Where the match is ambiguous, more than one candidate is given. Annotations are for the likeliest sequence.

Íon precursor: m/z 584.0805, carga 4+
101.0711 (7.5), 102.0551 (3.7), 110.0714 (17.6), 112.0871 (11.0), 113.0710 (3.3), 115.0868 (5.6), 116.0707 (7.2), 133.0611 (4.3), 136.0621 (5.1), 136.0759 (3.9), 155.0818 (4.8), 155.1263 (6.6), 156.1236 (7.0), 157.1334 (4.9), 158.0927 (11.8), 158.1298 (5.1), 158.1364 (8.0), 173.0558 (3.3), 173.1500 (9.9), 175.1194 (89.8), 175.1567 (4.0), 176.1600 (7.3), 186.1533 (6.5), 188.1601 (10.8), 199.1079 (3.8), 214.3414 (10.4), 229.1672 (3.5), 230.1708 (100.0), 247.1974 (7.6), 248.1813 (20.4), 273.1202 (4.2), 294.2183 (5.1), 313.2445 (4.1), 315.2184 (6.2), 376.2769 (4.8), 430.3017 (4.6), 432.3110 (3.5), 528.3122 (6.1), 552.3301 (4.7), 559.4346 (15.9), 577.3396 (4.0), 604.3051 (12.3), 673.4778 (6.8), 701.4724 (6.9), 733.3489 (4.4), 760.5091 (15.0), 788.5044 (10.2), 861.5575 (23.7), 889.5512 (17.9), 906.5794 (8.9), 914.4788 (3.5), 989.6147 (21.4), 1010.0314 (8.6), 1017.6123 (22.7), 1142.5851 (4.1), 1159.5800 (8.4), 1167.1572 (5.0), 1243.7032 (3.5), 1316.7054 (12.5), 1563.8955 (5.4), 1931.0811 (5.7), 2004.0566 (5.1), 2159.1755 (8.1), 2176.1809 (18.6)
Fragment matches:
175.1194,y1 +R
604.3051,y5
733.3489,y6 +E
1316.7054,y9 +PEK[TMT6plex]
294.2183,b1++ +[TMT6plex]-K[TMT6plex]
701.4724,b2 +N
788.5044,b3 +S
889.5512,b4 +T
1017.6123,b5 +Q
1243.7032,b7 +PE
577.3396,b9+++ +K[TMT6plex]E
1931.0811,b11 +SN
158.0927,y1-NH3
273.1202,y2-NH3
559.4346,a1
673.4778,a2
760.5091,a3
861.5575,a4
989.6147,a5
1167.1572,precursor++
914.4788,PEK[TMT6plex]ESN internal
101.0711,Imm-Q
102.0551,Imm-E
112.0871,Imm-R-NH3
230.1708,whole tag
What it could be:
- [TMT6plex]-K[TMT6plex]NSTQPEK[TMT6plex]ESNLDR, probability 0.99
Calculated monoisotopic mass: 2332.2955 Da
Precursor error: -1.1 ppm
Share of listed intensity explained: 61%
Backbone bonds with an ion: 10 of 13
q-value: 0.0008
Residues whose order the peaks leave open: P6-E7, S10-N11, L12-D13

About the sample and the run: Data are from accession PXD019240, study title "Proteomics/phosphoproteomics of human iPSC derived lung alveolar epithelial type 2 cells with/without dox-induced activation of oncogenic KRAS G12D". Sample source (organism): Homo sapiens. Conditions of this sample: strain: iPSC line with NKX2-1 GFP and SFTPC tdTomato reporters; material: iPSC-derived alveolar epithelial type 2 cells; genotype: doxycycline-inducible KRAS G12D in AAVS1; extract: whole proteome; tmt mix: doxycycline vs vehicle. Proteins were cut into peptides with trypsin. Run on Q Exactive HF-X. Note that fragments of known charge are reported as if singly charged.